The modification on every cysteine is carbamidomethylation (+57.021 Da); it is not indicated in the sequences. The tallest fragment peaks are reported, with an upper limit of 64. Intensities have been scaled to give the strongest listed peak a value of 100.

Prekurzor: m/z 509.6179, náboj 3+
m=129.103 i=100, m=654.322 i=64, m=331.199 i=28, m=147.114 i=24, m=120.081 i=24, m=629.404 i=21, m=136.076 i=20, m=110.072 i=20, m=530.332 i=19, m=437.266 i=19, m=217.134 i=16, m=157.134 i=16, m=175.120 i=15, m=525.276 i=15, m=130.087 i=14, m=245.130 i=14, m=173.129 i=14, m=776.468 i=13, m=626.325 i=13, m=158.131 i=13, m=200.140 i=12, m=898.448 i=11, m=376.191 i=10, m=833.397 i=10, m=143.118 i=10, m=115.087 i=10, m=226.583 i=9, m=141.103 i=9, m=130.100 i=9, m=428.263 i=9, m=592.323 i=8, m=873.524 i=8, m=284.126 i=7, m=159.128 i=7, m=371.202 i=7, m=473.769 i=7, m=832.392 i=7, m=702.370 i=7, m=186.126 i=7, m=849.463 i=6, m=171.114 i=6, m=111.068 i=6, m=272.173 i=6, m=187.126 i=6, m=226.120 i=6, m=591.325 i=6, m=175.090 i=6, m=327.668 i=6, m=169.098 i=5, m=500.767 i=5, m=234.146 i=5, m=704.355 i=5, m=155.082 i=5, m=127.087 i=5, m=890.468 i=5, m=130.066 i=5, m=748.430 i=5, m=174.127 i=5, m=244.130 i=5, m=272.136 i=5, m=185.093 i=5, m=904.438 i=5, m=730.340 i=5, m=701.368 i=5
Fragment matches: 147.114 y1 +K, 234.146 y2 +S, 331.199 y3 +P, 530.332 y5 +AK, 629.404 y6 +V, 776.468 y7 +F, 873.524 y8 +P, 437.266 y8 2+, 272.136 b2 +DR, 371.202 b3 +V, 525.276 b5 +PG, 654.322 b6 +E, 327.668 b6 2+, 376.191 b7 2+ +P, 898.448 b8 +F, 129.103 y1-H2O, 130.087 y1-NH3, 428.263 y8-H2O 2+, 226.120 b4-NH3 2+, 626.325 a6, 284.126 internal PGE, 120.081 Imm-F
Putative IDs:
#1 DRVPGEPFVAKPSK (0.99)
Mods: none
Precursor mass error: +4.3 ppm
Explained intensity: 55%
Bonds covered: 10 of 13
Measured neutral mass: 1525.832 Da

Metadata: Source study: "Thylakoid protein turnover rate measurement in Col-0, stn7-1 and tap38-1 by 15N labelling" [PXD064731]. The sample derives from Arabidopsis thaliana. Cleaved with trypsin. The instrument in this experiment was Orbitrap Exploris 240; ions were fragmented by HCD.